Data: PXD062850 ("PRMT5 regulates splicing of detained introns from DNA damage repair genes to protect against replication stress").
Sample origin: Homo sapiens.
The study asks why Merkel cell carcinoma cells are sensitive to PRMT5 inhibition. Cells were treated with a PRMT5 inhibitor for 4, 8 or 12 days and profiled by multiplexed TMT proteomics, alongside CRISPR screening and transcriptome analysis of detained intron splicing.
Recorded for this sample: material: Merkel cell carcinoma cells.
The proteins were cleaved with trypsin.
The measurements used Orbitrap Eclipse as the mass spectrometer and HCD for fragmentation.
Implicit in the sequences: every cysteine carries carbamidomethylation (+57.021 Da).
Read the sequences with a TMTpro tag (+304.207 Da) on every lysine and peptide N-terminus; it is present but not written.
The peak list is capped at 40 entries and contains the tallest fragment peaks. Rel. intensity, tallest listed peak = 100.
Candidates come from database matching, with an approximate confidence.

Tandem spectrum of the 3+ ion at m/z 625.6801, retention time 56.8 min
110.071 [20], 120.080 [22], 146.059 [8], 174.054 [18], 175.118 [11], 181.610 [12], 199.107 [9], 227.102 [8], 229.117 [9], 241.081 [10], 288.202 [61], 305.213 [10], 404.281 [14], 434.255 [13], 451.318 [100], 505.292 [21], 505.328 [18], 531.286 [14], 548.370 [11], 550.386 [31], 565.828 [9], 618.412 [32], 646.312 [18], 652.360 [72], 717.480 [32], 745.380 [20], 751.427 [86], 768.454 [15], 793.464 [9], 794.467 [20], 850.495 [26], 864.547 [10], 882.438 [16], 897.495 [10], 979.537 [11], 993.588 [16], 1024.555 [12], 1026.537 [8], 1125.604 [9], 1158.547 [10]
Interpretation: VTLVFEHVDQDLR
Estimated confidence: confident
Also possible: -
Modifications: only the fixed ones
Share of listed intensity explained: 39%
Cleavages seen: 11 of 12
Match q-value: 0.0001
Neutral mass: 1874.018 Da
Order not fixed by the main ion series: Q10-D11
Fragment ions: {"110.07": "immonium H", "120.08": "immonium F", "175.12": "y1", "288.20": "y2", "305.21": "whole tag", "404.28": "b1", "505.33": "b2", "531.29": "y4", "565.83": "b7^2+", "618.41": "b3", "646.31": "y5", "717.48": "b4", "745.38": "y6", "864.55": "b5", "882.44": "y7", "993.59": "b6", "1158.55": "y9"}